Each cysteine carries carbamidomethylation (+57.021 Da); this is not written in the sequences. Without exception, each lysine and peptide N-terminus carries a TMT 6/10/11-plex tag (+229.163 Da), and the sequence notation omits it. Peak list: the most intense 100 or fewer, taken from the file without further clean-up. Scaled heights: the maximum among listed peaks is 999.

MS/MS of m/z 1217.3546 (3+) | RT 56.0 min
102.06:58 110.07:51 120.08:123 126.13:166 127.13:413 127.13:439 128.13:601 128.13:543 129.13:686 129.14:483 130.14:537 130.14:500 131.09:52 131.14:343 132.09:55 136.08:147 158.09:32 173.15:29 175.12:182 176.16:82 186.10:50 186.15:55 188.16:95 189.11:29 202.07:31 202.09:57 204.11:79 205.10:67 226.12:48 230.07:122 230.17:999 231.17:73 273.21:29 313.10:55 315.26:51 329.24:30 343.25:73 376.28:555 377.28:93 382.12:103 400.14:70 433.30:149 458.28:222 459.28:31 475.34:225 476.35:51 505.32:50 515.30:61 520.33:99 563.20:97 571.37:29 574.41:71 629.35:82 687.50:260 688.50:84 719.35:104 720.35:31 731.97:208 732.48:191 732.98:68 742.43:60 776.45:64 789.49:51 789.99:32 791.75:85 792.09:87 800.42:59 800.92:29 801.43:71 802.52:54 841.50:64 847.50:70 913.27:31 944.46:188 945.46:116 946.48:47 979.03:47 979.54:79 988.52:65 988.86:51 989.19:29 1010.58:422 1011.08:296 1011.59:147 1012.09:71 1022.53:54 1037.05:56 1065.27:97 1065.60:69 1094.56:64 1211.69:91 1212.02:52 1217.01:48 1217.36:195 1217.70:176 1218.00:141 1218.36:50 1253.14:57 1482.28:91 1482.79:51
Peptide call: IDGNLVIRPYTPVSSDDDKGFVDLVVK isolated at M+1, more likely than not
Peak identities:
120.08,F immonium
126.13,reporter
127.13,reporter
127.13,reporter
128.13,reporter
128.13,reporter
129.13,reporter
129.14,reporter
130.14,reporter
130.14,reporter
131.14,reporter
136.08,Y immonium
230.17,tag ion
231.17,tag ion+i
315.26,a(1)
343.25,b(1)
376.28,y(1)
377.28,y(1)+i
458.28,b(2)
459.28,b(2)+i
475.34,y(2)
476.35,y(2)+i
515.30,b(3)
574.41,y(3)
629.35,b(4)
687.50,y(4)
688.50,y(4)+i
731.97,y(9)(2+)
732.48,y(9)(2+)+i
732.98,y(9)(2+)+2i
742.43,b(5)
789.49,y(10)(2+)
789.99,y(10)(2+)+i
802.52,y(5)
841.50,b(6)
979.03,b(16)(2+)
979.54,b(16)(2+)+i

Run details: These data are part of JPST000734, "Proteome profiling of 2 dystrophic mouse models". The sample is from Mus musculus. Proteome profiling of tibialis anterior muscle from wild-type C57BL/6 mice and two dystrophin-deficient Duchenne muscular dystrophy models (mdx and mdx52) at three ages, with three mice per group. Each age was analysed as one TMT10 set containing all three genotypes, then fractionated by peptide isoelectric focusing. The sample: strain: C57BL/6 background; material: tibialis anterior muscle; health: mixed: healthy and Duchenne muscular dystrophy models; time: 16 weeks of age; multiplexed genotypes: wild type, mdx, mdx52 (3 mice each); fraction: IEF fraction 34. Protease for the digest: trypsin. Note that the data were acquired on Q Exactive with HCD fragmentation.